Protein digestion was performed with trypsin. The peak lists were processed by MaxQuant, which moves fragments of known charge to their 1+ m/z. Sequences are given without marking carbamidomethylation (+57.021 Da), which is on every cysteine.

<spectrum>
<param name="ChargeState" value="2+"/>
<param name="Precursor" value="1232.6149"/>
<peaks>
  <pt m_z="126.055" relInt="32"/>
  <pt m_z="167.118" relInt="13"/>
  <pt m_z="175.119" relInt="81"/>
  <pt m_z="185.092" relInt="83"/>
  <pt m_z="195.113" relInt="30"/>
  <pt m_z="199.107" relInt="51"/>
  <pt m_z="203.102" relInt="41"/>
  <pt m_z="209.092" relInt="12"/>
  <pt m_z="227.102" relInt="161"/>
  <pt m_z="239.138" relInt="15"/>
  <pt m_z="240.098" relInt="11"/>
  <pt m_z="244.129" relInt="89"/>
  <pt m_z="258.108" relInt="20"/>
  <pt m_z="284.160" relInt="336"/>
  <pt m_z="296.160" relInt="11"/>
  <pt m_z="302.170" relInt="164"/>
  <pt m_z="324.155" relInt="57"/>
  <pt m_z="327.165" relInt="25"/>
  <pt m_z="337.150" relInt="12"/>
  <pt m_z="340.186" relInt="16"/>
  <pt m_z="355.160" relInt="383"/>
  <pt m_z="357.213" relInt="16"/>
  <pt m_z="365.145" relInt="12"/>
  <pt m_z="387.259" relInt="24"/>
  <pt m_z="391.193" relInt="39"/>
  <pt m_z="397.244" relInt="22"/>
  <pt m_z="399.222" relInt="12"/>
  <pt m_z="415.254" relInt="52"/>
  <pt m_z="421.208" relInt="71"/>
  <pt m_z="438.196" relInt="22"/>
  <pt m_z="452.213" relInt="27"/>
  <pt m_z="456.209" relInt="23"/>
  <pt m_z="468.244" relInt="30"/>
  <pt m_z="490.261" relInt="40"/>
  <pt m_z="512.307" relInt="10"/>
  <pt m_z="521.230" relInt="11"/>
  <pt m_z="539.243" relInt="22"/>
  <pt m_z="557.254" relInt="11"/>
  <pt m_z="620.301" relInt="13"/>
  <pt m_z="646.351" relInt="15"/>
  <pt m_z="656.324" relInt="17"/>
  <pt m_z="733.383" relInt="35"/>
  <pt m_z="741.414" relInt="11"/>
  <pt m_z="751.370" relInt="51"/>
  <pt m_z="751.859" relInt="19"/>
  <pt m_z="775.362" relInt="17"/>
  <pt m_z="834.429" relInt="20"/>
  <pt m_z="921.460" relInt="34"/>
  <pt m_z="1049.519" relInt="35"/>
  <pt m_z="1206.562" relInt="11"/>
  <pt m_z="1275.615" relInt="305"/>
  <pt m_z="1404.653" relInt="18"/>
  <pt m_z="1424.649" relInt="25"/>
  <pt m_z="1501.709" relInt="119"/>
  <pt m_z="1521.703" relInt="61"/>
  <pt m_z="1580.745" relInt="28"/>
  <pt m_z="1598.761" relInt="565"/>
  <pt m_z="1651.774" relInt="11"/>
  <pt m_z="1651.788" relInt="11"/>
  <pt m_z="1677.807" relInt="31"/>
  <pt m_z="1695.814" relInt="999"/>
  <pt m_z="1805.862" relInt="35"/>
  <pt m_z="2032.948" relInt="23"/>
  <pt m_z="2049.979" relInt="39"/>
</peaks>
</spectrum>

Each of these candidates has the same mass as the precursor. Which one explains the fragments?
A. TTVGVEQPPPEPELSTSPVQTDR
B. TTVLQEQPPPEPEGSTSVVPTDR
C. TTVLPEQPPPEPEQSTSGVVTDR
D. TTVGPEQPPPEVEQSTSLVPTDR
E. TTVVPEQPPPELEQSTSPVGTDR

Answer C: TTVLPEQPPPEPEQSTSGVVTDR.

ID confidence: secure
Annotation:
m/z 1695.814: y16
m/z 1598.761: y15
m/z 355.160: internal-PEQ
m/z 284.160: b3-H2O
m/z 1275.615: y12
m/z 302.170: b3
m/z 227.102: internal-PE
m/z 1501.709: y14
m/z 244.129: internal-SGV
m/z 185.092: b2-H2O
m/z 175.119: y1
m/z 421.208: internal-PPPE
m/z 324.155: internal-PPE
m/z 415.254: b4
m/z 199.107: internal-PE-CO
m/z 203.102: b2
m/z 490.261: y4
m/z 391.193: y3
m/z 2049.979: y19
m/z 733.383: y7
m/z 1049.519: y10
m/z 1805.862: y17-H2O
m/z 921.460: y9
m/z 1677.807: y16-H2O
m/z 195.113: internal-PP
m/z 468.244: internal-LPEQ
m/z 1580.745: y15-H2O
m/z 452.213: internal-PEQP
m/z 387.259: a4
m/z 2032.948: y19-NH3
m/z 397.244: b4-H2O
m/z 834.429: y8
m/z 258.108: internal-EQ
m/z 1404.653: y13
m/z 340.186: internal-LPE
m/z 357.213: internal-GVVT
m/z 646.351: y6
m/z 167.118: internal-PP-CO
m/z 209.092: internal-PE-H2O
m/z 337.150: internal-PEQ-H2O
m/z 240.098: internal-EQ-H2O
m/z 512.307: b5